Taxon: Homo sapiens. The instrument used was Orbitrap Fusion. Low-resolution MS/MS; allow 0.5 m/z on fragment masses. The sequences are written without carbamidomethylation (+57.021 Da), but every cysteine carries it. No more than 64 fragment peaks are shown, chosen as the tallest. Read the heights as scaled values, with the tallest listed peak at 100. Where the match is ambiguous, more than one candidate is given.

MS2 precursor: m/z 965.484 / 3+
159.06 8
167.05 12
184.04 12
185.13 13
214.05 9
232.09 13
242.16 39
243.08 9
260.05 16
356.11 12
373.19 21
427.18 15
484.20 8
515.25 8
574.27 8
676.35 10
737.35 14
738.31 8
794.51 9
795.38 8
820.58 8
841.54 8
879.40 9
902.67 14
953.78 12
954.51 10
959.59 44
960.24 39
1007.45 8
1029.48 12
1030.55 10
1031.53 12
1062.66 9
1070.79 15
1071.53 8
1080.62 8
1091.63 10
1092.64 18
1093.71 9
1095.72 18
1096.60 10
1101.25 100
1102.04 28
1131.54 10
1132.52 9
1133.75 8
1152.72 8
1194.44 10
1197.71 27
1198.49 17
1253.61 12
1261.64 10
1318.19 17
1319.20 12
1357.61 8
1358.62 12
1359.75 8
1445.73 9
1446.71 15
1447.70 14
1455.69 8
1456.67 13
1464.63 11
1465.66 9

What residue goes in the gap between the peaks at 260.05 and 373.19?
The step is 113.14; leucine or isoleucine (L/I) has residue mass 113.08 and matches it.

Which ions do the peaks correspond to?
232.09 -> a2, 242.16 -> y2, 260.05 -> b2, 356.11 -> b3-NH3, 373.19 -> b3, 427.18 -> y4, 484.20 -> b4-NH3, 574.27 -> y5, 676.35 -> b6-H2O, 737.35 -> y6, 738.31 -> y6 M+1, 841.54 -> y22³⁺, 959.59 -> parent-H2O³⁺, 960.24 -> y16²⁺, 1101.25 -> y19²⁺, 1194.44 -> y10, 1197.71 -> y21²⁺, 1261.64 -> y22²⁺, 1318.19 -> y23²⁺ or b23-H2O²⁺

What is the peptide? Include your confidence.
QMLQGK[Label:13C(6)15N(2)]PLADTMR[Label:13C(6)15N(4)]PDTLQDYFGQSK[Label:13C(6)15N(2)]
Probability: 99%